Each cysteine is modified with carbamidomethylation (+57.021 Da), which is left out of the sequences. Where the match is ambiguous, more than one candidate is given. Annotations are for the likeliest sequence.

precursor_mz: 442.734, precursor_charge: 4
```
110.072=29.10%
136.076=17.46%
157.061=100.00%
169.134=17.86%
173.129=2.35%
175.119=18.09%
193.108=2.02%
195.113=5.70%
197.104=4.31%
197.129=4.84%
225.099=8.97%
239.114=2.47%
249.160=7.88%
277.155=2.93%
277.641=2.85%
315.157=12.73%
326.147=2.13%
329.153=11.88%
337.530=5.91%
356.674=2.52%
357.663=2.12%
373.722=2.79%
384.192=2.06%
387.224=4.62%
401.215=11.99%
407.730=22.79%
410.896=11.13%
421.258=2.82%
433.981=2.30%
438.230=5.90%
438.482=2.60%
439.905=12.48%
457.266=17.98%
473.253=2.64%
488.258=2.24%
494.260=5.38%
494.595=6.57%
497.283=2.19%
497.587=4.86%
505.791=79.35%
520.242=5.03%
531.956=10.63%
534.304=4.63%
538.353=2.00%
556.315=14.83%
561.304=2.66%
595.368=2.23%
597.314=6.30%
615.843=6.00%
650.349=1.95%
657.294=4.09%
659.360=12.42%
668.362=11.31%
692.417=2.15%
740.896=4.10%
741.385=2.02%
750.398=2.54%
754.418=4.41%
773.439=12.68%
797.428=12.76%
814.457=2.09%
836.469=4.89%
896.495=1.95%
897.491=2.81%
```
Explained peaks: 110.072 imm. H; 136.076 imm. Y; 157.061 b2+; 169.134 int PV-CO; 175.119 y1+; 197.104 int SH-CO; 197.129 int PV; 225.099 int SH; 239.114 int HT; 249.160 int IY-CO; 277.155 int IY; 326.147 int SHT; 329.153 b6++; 337.530 y9+++; 384.192 y3-NH3+; 401.215 y3+; 407.730 y7++; 438.230 parent-H2O++++; 438.482 parent-NH3++++; 457.266 y8++; 497.283 y9-NH3++; 505.791 y9++; 520.242 b5+; 556.315 y10++; 597.314 y5-NH3+; 615.843 y11-H2O++; 657.294 b6+; 659.360 y12-H2O++; 668.362 y12++; 741.385 y13-NH3++; 797.428 y7-NH3+; 814.457 y7+; 896.495 y8-NH3+
Interpretation: (+42.01)-GGIYSHTPVSLGRPER (99%)
Modified residues: acetylation on the N-terminus
Molecular formula: C77H122N24O24
Theoretical neutral mass: 1766.9064 Da
Intensity explained: 76%
Residues whose order the peaks leave open: G1-G2, I3-Y4, S10-R13, P14-E15

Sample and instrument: organism=Homo sapiens. Digestion was done with trypsin. Precursor fragmentation: HCD.